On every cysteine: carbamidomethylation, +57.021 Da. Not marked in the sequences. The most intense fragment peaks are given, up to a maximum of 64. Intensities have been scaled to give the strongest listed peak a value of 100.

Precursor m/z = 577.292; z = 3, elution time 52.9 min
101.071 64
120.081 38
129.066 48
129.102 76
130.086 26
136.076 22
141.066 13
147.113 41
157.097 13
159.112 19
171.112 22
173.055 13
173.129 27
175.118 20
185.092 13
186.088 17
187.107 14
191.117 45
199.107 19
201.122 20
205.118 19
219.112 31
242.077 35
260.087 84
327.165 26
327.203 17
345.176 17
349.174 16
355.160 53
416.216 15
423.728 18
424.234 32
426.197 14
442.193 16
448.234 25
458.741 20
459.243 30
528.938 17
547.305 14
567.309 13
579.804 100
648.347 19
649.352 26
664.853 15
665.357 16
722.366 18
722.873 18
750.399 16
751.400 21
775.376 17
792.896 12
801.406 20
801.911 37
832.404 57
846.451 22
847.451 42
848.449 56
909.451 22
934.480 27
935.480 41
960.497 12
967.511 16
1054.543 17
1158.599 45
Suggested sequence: GAGTN[Deamidated]GLPTKGPTEVSDK (confidence 98%)
Modified residues: deamidation on N5; Molecular formula: C72H120N20O29; Matched intensity: 39%; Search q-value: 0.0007; From protein: UPF0729 protein C18orf32 homolog (Q91WE4); Protein positions: 52-69
Annotated peaks: y1 at 147.113, y3 at 349.174, y4 at 448.234, y7 at 775.376, y8 at 832.404, y9 at 960.497, y11 at 1158.599, y11++ at 579.804, y13++ at 664.853, y14++ at 722.366, y16++ at 801.406, b2 at 129.066, b3 at 186.088, y1-H2O at 129.102, y1-NH3 at 130.086, y16-NH3++ at 792.896, a2 at 101.071, internal PTK at 327.203, y13++ 13C at 665.357, y14++ 13C at 722.873, y16++ 13C at 801.911

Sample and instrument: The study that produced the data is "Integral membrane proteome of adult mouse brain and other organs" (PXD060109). The sample comes from Mus musculus. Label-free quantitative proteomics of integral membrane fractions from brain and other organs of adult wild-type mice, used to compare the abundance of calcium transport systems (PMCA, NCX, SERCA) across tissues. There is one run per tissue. Conditions of this sample: genotype: wild type; material: intestine; extract: integral membrane fraction (carbonate-extracted); time: adult. The sample was digested using trypsin.